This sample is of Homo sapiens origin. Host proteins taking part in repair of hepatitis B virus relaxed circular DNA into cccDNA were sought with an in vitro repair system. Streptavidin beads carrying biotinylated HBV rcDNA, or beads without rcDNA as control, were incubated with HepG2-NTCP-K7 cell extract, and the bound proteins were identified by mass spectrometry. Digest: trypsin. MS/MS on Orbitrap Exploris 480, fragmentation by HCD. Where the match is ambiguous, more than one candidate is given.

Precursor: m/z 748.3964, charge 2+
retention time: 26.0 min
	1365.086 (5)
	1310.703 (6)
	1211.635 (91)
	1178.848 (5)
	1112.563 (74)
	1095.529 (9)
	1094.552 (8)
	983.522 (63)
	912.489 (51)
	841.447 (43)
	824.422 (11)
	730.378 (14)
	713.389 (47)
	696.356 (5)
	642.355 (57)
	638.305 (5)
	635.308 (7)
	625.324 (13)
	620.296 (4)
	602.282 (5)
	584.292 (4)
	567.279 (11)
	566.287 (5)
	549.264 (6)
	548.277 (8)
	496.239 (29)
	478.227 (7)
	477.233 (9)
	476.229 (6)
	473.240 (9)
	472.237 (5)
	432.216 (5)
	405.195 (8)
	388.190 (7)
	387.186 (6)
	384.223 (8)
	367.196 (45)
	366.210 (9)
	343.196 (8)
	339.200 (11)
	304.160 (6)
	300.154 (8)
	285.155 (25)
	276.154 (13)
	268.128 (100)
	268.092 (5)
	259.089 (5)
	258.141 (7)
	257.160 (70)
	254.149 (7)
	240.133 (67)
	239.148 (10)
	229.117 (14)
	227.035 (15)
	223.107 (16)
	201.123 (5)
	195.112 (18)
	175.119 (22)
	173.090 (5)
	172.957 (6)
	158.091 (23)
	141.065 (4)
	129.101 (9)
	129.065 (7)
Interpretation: none found